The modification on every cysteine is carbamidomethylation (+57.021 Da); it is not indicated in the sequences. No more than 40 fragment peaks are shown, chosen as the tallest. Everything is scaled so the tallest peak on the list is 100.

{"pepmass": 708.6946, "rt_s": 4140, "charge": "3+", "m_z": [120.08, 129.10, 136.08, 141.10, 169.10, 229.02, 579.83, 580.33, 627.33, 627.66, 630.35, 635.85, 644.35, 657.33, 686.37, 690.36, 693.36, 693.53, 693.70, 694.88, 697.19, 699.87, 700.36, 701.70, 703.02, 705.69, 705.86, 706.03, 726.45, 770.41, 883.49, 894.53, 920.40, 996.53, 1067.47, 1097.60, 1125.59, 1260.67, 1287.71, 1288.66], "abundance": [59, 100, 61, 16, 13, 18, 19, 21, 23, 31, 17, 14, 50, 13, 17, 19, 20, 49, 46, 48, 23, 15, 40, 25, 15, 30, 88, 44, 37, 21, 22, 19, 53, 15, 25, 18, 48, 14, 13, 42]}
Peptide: KNAVITVPAYFN(deam)DSQRQAT
Estimated confidence: 0.85
Modifications: deamidation on N12 | Theoretical neutral mass: 2123.0647 Da | Precursor mass error: -1.3 ppm | Share of listed intensity explained: 23% | Bond coverage: 5 of 18 | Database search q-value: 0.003 | Protein's organism: Homo sapiens | Observed mass: 2123.062 Da | Residues whose order the peaks leave open: K1-V7, P8-A9, N12-D13, S14-T19
Identified fragments:
| m/z | ion |
|---|---|
| 120.08 | Imm-F |
| 136.08 | Imm-Y |
| 690.36 | y6 |
| 703.02 | prec-NH3+++ |
| 726.45 | b7 |
| 894.53 | b9 |
| 920.40 | y8 |
| 1067.47 | y9 |

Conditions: Sample organism: Homo sapiens. Experimental condition: material: frontal cortex; clinical group: Alzheimer's disease. Proteolysis: Lys-N. Which instrument and fragmentation? Orbitrap Eclipse and HCD.